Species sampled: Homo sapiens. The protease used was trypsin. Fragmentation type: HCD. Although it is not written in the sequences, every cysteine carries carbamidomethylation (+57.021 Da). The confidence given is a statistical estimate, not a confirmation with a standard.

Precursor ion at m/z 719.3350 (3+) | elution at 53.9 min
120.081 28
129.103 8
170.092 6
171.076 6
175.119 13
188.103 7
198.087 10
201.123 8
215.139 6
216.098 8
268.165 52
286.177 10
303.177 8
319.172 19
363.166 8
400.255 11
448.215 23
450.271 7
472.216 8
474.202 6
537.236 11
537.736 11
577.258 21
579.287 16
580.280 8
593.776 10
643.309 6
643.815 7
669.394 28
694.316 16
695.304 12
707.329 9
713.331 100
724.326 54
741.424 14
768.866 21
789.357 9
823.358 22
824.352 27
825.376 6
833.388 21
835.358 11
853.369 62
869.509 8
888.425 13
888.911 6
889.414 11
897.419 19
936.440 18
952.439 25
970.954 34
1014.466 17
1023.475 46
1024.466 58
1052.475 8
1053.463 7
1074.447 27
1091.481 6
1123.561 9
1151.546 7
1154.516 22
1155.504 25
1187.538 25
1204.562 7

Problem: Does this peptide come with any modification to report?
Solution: Yes. Modification(s): deamidation on Q14.

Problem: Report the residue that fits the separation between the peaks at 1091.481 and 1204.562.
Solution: Observed 113.081, residue mass 113.084, matched to leucine or isoleucine (L/I).

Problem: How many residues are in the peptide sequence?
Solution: 18 residues.

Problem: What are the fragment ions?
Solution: y1 = 175.119, y3 = 319.172, y4 = 448.215, y5 = 577.258, y6 = 724.326, y7 = 853.369, y8 = 952.439, y13(2+) = 768.866, y14(2+) = 833.388, y15(2+) = 897.419, y16(2+) = 970.954, y17(2+) = 1014.466, b2 = 216.098, b3 = 363.166, b9 = 1091.481, b10 = 1204.562, y7-18 = 835.358, y15-17(2+) = 888.911, b2-18 = 198.087, b4-17 = 474.202, b9-17 = 1074.447, b9-18(2+) = 537.236, b10-17 = 1187.538, b10-18(2+) = 593.776, b11-18(2+) = 643.309, a2 = 188.103, precursor-18(3+) = 713.331, int EARD = 472.216, immonium F = 120.081, b9-18(2+) iso1 = 537.736, b11-18(2+) iso1 = 643.815, y15-17(2+) iso1 = 889.414

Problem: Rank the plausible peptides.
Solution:
- QSFQEARDELVEFQ(deam)EGSR - near certain, 99%